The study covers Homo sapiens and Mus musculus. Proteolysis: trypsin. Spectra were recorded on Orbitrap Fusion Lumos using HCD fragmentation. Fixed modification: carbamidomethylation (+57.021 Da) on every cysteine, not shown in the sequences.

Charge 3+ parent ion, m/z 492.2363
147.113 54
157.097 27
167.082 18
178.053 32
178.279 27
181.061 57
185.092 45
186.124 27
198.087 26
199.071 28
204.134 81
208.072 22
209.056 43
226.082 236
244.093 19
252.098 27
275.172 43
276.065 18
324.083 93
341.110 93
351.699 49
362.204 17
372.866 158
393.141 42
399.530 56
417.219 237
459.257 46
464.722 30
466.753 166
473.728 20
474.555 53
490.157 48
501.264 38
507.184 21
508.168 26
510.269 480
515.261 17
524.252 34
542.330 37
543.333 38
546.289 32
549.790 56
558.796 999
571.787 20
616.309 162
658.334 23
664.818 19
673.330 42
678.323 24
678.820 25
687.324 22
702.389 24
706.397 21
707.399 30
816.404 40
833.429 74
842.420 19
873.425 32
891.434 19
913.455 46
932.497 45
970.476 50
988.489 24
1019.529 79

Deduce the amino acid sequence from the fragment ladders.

Precursor m/z = 492.2363, charge = 3+, neutral mass = 1473.687 Da.

The y ions, taken from the C-terminus, build up from water plus a proton (19.018):
y1 147.113: +128.095 = K
y2 204.134: +57.021 = G
y3 275.172: +71.038 = A
y4 362.204: +87.032 = S
y5 459.257: +97.053 = P
y6 546.289: +87.032 = S
y7 702.389: +156.100 = R
y8 833.429: +131.040 = M
y9 932.497: +99.068 = V
y10 1019.529: +87.032 = S
Subtracting the last y ion from MH+: 455.17 = an unassigned stretch

These steps get as far as <455.17>SVMRSPSAGK, leaving the gaps open.

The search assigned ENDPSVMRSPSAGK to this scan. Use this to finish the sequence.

The gap of 455.17 is ENDP, calculated 455.165.
The whole peptide comes to 1473.688 Da, against 1473.687 measured.

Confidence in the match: secure
Ions assigned: {"147.11": "y1", "157.10": "internal-PS-CO", "167.08": "internal-PS-H2O", "185.09": "internal-PS", "186.12": "y2-H2O", "204.13": "y2", "226.08": "b2-H2O", "244.09": "b2", "275.17": "y3", "341.11": "b3-H2O", "351.70": "y7(2+)", "362.20": "y4", "372.87": "y11(3+)", "417.22": "y8(2+)", "459.26": "y5", "466.75": "y9(2+)", "501.26": "y10-H2O(2+)", "510.27": "y10(2+)", "546.29": "y6", "549.79": "y11-H2O(2+)", "558.80": "y11(2+)", "616.31": "y12(2+)", "658.33": "internal-PSVMRS", "664.82": "y13-NH3(2+)", "673.33": "y13(2+)", "702.39": "y7", "816.40": "y8-NH3", "833.43": "y8", "932.50": "y9", "1019.53": "y10"}